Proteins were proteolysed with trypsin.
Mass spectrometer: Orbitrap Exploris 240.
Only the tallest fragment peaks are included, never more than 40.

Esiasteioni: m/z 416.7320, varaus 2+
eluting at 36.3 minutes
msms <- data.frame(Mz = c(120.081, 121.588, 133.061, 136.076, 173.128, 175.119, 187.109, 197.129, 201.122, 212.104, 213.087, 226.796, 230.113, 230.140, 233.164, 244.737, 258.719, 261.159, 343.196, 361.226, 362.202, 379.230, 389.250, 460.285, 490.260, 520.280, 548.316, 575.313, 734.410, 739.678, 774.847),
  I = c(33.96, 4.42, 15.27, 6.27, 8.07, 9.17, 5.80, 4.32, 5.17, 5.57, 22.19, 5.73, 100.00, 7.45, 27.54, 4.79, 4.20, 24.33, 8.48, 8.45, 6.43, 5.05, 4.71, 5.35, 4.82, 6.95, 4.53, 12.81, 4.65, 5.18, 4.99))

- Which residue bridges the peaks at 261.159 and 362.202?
  The gap comes to 101.043. The residue that fits is threonine (T), residue mass 101.048.

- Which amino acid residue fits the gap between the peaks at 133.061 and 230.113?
  The separation is 97.052, consistent with proline (P) at residue mass 97.053.

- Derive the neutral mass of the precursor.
  831.449 Da, found by subtracting 1.00728 from the m/z and multiplying the difference by 2.

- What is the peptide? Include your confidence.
  FLTQIPN, probability 0.98

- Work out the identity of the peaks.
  [(120.081, "imm(F)"), (133.061, "y1"), (212.104, "y2-H2O"), (213.087, "y2-NH3"), (230.113, "y2"), (233.164, "a2"), (261.159, "b2"), (343.196, "y3"), (362.202, "b3"), (490.260, "b4")]

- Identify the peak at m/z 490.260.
  The peak at m/z 490.260 is assigned to b4, which represents the first 4 residues (FLTQ), charge 1+.

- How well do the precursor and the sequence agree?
  Theory gives m/z 416.7318; the error is then +0.5 ppm.

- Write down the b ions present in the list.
  b2, b3 and b4.